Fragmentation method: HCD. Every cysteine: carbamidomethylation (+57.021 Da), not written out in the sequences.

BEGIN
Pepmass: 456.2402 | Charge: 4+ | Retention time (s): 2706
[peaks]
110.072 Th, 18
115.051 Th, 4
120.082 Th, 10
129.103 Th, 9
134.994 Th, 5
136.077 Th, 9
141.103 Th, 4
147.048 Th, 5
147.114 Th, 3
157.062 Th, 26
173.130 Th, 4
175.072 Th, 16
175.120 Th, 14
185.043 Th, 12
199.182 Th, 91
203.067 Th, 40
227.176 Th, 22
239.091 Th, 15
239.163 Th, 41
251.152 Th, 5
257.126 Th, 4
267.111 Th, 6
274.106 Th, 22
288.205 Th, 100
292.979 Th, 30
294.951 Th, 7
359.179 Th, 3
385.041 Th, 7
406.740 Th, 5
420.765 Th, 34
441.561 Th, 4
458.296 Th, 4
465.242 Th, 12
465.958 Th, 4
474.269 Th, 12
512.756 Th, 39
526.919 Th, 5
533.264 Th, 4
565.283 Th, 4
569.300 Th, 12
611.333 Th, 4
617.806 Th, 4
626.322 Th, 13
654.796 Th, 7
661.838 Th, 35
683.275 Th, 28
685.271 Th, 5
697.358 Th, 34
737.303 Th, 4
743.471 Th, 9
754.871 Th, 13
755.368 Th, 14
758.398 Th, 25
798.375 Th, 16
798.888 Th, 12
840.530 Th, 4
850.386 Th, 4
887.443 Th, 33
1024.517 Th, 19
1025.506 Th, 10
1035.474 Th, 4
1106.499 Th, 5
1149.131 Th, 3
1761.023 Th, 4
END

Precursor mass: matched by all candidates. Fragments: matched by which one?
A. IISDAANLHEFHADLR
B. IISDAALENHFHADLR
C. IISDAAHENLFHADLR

A fits best.

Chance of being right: 99%
Interpreted peaks:
* 175.120 = y1 +R
* 288.205 = y2 +L
* 474.269 = y4 +AD
* 611.333 = y5 +H
* 758.398 = y6 +F
* 887.443 = y7 +E
* 512.756 = y8^2+ +H
* 569.300 = y9^2+ +L
* 626.322 = y10^2+ +N
* 661.838 = y11^2+ +A
* 441.561 = y11^3+
* 697.358 = y12^2+ +A
* 465.242 = y12^3+
* 754.871 = y13^2+ +D
* 227.176 = b2 +II
* 617.806 = y10-17^2+
* 199.182 = a2
* 175.072 = SD-28 internal
* 203.067 = SD internal
* 251.152 = LH internal
* 257.126 = AAN internal
* 267.111 = HE internal
* 274.106 = SDA internal
* 110.072 = imm. H
* 120.082 = imm. F
* 755.368 = y13^2+ isotope